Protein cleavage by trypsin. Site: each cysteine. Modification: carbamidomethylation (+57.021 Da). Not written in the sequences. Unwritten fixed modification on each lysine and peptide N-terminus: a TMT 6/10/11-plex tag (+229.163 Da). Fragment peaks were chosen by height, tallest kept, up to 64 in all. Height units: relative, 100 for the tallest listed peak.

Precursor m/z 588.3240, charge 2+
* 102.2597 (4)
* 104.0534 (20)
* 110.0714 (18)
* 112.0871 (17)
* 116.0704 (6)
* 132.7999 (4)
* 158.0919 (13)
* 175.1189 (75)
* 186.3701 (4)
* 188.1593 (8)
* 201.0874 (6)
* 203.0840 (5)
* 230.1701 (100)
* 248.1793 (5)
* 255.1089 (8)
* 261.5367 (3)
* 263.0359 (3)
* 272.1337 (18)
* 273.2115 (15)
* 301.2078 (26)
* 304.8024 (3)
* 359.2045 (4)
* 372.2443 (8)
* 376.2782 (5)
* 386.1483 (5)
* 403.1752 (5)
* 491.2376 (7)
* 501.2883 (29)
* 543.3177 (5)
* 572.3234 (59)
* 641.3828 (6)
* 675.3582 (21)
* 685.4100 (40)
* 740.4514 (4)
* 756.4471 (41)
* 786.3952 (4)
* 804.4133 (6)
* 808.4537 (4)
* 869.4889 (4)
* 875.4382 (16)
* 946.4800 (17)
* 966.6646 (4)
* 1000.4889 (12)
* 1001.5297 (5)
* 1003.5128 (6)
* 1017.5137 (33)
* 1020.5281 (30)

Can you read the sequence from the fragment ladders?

The neutral mass of the precursor (m/z 588.3240, 2+) is 1174.633 Da.

From the C-terminus, the y series, with water plus one proton (19.018) as its origin:
y1 175.1189: +156.1011 = R
y? 491.2376: +316.1187 = a gap that could be C(+57.02) + R
y? 675.3582: +184.1206 = a gap that could be A + L/I
y? 804.4133: +129.0551 = E
y? 875.4382: +71.0249 = A
From the last y ion up to MH+: 300.20 = A with the terminal +229.16

b series, reading in from the N-terminus, initial value a proton (1.007):
b1 301.2078: +300.2005 = A with the terminal +229.16
b2 372.2443: +71.0365 = A
b3 501.2883: +129.0440 = E
b4 572.3234: +71.0351 = A
b5 685.4100: +113.0866 = L/I
b6 756.4471: +71.0371 = A
b8 1001.5297: +245.0826 = a gap that could be M + N
Last b ion to whole peptide (MH+, less water): 156.10 = R

Result: AAEALA<245.0826>R, incomplete where a mass is shown. L is written for L/I.

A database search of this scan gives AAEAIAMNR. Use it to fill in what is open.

MN weighs 245.083, for the gap of 245.0826.
Calculated mass 1174.633 Da; observed 1174.633 Da.

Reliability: 99%
Fragment ions:
230.1701,tag ion
175.1189,y1
572.3234,b4
756.4471,b6
685.4100,b5
501.2883,b3
301.2078,b1
675.3582,y6
104.0534,immonium M
272.1337,y2-NH3
112.0871,immonium R-NH3
875.4382,y8
273.2115,a1
158.0919,y1-NH3
372.2443,b2
491.2376,y4
201.0874,internal-AE
804.4133,y7
403.1752,y3-NH3
1001.5297,b8
203.0840,internal-AM
786.3952,y7-H2O